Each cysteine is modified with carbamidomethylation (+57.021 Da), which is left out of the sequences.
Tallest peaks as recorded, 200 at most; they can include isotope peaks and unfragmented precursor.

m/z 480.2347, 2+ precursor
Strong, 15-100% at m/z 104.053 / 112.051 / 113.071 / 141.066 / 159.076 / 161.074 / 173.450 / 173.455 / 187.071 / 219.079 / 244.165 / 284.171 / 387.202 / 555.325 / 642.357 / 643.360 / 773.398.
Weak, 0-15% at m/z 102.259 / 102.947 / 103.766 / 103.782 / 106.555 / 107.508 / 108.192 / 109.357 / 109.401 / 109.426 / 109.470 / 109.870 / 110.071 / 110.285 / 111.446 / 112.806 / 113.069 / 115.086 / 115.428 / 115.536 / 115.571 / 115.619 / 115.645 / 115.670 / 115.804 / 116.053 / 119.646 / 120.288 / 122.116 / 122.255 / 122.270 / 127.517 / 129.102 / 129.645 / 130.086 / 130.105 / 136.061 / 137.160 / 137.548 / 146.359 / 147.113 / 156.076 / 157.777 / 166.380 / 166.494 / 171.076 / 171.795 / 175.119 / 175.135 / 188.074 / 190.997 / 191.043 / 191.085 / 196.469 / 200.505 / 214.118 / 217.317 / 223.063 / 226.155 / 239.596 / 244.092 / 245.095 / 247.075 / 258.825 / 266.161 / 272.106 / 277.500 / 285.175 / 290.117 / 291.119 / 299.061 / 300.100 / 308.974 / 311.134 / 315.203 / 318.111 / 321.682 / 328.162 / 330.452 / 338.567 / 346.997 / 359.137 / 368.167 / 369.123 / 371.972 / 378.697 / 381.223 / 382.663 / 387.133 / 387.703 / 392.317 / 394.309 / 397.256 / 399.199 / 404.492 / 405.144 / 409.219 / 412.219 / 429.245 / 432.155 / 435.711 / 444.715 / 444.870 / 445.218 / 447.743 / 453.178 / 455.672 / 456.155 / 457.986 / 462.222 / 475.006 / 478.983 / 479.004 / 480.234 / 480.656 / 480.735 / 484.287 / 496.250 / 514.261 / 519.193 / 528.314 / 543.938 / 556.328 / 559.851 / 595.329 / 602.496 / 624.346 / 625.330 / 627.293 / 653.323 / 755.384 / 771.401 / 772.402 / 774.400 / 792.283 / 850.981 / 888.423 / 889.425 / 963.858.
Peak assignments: 642.36 is y6 | 773.40 is y7 | 555.33 is y5 | 104.05 is immonium M | 284.17 is y2 | 187.07 is b2 | 643.36 is y6 M+1 | 387.20 is y7++ | 219.08 is internal-MS | 159.08 is a2 | 290.12 is a3 | 147.11 is y1 | 484.29 is y4 | 129.10 is y1-H2O | 266.16 is y2-H2O | 888.42 is y8 | 624.35 is y6-H2O | 387.13 is b4-H2O | 318.11 is b3 | 774.40 is y7 M+1 | 110.07 is immonium H | 130.09 is y1-NH3 | 387.70 is y7++ M+1 | 556.33 is y5 M+1 | 409.22 is internal-ASIH | 755.38 is y7-H2O | 444.72 is y8++ | 247.08 is internal-DM | 285.18 is y2 M+1 | 321.68 is y6++ | 435.71 is y8-H2O++ | 889.43 is y8 M+1 | 625.33 is y6-NH3 | 397.26 is y3 | 191.09 is internal-MS-CO | 480.23 is parent++ | 445.22 is y8++ M+1 | 291.12 is a3 M+1 | 405.14 is b4 | 188.07 is b2 M+1 | 300.10 is b3-H2O | 130.11 is y1-H2O M+1
Candidate peptides:
- ADMSASIHK	very strong
PTMs: none
Elemental formula: C39H66N12O14S
Monoisotopic mass: 958.4542 Da
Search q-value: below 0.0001
Protein: Oxidoreductase, YkgE/YkgF-like (SMUL_1318, A0AA86ALB8)
Location: 3-11
Organism: Sulfurospirillum multivorans
Observed mass: 958.455 Da

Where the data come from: Organisms in this study: Sulfurospirillum multivorans and Sulfurospirillum cavolei NBRC 109482. Sample conditions: material: cells; extract: crude extract, short SDS gel cleanup. Proteins were subjected to digestion with trypsin. MS/MS on Orbitrap Fusion, fragmentation by HCD.